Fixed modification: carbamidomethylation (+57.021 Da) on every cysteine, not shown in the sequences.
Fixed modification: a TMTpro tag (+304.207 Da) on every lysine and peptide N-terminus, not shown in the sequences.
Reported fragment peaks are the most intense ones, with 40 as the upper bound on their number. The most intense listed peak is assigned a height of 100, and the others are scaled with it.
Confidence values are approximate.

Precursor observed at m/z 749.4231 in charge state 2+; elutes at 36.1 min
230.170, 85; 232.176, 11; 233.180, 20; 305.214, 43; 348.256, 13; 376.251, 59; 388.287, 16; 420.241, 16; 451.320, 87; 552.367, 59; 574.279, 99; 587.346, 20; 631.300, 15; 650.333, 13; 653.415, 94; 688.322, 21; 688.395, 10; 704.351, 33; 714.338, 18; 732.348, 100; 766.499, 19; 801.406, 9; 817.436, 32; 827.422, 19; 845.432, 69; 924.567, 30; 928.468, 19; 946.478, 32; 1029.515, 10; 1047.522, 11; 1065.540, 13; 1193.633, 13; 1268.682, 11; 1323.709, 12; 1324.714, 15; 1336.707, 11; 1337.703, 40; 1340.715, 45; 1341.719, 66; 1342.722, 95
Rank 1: DGD(-h2o)GTITTK, high, 85%
Mods: dehydration on D3; Chemical formula: C52[13C]14H110N12[15N]4O22; Calculated monoisotopic mass: 1496.8332 Da; From protein: Calmodulin-1 (CALM1, P0DP23); Taxon: Homo sapiens; Precursor neutral mass: 1496.832 Da
Fragment annotation:
b5: 732.348
b3: 574.279
y3: 653.415
y1: 451.320
b6: 845.432
y2: 552.367
intact tag: 305.214
a5: 704.351
b7: 946.478
a6: 817.436
y6: 924.567
y4: 766.499
b7-H2O: 928.468
b6-H2O: 827.422
b5-H2O: 714.338
b1: 420.241
b4: 631.300
b8: 1047.522
b8-H2O: 1029.515

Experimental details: Origin (species): Homo sapiens. Digestion protease: trypsin. Recorded with HCD fragmentation (instrument: Q Exactive).